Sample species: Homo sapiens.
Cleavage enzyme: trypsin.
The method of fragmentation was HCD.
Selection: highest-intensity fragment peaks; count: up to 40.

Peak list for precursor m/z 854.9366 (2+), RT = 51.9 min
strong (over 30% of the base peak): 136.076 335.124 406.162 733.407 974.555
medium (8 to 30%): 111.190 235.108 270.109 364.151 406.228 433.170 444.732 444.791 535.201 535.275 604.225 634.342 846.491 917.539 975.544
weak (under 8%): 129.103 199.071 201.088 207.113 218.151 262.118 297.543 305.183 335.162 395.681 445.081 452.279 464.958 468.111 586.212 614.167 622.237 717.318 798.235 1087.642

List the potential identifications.
  [Acetyl]-EYAESIGAIVVETSAK 99%

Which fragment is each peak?
129.103 [y(1)-H2O] | 136.076 [immonium Y] | 201.088 [int(AE)] | 207.113 [int(YA-CO)] | 218.151 [y(2)] | 235.108 [int(YA)] | 305.183 [y(3)] | 335.124 [b(2)] | 364.151 [int(YAE)] | 406.162 [b(3)] | 406.228 [y(4)] | 535.201 [b(4)] | 535.275 [y(5)] | 604.225 [b(5)-H2O] | 622.237 [b(5)] | 634.342 [y(6)] | 717.318 [b(6)-H2O] | 733.407 [y(7)] | 846.491 [y(8)] | 917.539 [y(9)] | 974.555 [y(10)] | 1087.642 [y(11)]